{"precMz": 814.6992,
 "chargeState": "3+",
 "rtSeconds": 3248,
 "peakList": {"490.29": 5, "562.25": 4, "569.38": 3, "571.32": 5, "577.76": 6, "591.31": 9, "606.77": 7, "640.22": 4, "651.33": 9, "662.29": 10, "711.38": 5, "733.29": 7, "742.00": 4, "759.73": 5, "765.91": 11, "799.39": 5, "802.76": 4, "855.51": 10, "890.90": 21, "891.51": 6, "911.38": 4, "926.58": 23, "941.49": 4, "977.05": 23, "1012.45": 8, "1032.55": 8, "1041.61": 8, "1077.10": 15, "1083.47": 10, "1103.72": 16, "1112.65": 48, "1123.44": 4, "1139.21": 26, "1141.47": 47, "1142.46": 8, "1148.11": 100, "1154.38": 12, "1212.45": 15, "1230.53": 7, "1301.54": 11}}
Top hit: AAAEAPAEEATEAPAEEAAATEAAAE
Chance of being right: 90%
Mods: none; Elemental formula: C100H156N26O45; Calculated mass: 2441.0718 Da; Share of listed intensity explained: 80%; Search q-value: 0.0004; Protein: Small ribosomal subunit protein bS16 (rpsP, Q9RQ15); Position in protein: 159-184; Taxon: Bacteroides thetaiotaomicron; Residues the ladder does not order: A1-E8, E9-A10, P14-A18, E22-A23
Labelled peaks: {"490.29": "y5", "591.31": "y6", "662.29": "y7", "711.38": "b8", "733.29": "y8", "855.51": "b18^2", "890.90": "b19^2", "911.38": "b10", "926.58": "b20^2", "977.05": "b21^2", "1012.45": "b11", "1032.55": "b22-H2O^2", "1077.10": "b23^2", "1103.72": "b24-H2O^2", "1112.65": "b24^2", "1123.44": "b12-H2O", "1139.21": "b25-H2O^2", "1141.47": "b12", "1142.46": "b12+i", "1148.11": "b25^2", "1212.45": "b13", "1230.53": "y13", "1301.54": "y14"}

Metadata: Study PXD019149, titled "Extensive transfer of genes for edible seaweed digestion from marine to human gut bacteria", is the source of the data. The sample under study is from Bacteroides thetaiotaomicron. Sample conditions: strain: 3731. Cleaved with trypsin. Data were collected with CID fragmentation on LTQ Orbitrap Classic. Fragment tolerance: 0.5 m/z.